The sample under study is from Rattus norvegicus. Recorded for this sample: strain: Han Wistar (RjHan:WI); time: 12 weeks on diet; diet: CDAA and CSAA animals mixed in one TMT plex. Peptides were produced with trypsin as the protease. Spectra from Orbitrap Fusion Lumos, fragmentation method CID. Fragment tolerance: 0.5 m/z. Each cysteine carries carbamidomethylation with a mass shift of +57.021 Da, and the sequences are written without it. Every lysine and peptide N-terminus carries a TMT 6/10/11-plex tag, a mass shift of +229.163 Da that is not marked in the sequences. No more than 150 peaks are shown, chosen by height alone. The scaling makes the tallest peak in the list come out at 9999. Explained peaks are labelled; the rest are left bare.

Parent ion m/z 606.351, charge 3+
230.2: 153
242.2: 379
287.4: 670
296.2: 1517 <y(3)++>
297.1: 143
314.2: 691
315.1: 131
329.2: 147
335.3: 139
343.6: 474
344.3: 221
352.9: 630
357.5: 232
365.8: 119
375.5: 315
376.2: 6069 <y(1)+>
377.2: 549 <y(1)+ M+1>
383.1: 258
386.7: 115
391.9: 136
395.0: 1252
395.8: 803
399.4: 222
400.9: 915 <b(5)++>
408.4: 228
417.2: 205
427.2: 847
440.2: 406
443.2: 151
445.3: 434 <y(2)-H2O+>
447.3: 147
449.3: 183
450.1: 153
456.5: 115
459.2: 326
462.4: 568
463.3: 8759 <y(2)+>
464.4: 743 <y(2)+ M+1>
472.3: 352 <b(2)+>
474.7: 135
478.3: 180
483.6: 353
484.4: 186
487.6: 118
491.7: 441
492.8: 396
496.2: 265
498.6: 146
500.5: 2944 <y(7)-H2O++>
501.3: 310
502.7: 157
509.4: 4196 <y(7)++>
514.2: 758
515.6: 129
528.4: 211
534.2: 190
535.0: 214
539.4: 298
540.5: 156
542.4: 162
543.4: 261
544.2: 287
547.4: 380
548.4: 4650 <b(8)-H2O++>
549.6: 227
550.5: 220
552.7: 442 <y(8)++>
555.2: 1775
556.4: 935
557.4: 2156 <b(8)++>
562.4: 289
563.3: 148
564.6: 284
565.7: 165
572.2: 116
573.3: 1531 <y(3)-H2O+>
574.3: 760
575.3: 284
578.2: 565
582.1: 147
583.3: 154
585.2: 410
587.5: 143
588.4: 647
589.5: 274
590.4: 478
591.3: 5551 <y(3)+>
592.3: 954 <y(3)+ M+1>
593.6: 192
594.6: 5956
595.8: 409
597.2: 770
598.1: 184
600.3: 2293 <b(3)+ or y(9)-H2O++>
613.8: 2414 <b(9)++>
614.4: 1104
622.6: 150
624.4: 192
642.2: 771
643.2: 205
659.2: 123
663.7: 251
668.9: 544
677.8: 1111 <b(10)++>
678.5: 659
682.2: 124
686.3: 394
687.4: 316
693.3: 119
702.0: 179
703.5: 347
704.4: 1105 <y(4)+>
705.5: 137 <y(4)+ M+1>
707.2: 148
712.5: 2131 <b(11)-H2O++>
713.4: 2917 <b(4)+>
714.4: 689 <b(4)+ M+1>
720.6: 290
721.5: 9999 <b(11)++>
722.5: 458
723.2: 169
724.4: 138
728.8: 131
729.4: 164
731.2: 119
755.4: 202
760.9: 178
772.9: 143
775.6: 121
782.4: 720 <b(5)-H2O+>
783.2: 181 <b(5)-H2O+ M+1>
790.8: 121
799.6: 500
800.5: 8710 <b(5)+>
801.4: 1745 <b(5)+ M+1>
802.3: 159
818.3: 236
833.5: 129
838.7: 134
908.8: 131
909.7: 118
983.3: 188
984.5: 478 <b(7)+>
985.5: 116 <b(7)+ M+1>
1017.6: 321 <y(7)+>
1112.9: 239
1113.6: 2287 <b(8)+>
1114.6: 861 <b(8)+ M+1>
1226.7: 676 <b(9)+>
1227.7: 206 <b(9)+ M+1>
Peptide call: LEQLSPSELQSK
Estimated confidence: confident, 99%
Formula: C74[13C]8H139N17[15N]2O26; Intensity explained: 66%; Bond coverage: 8 of 11; Measured neutral mass: 1816.031 Da; Order taken from the database: L1-E2, Q3-L4, P6-S7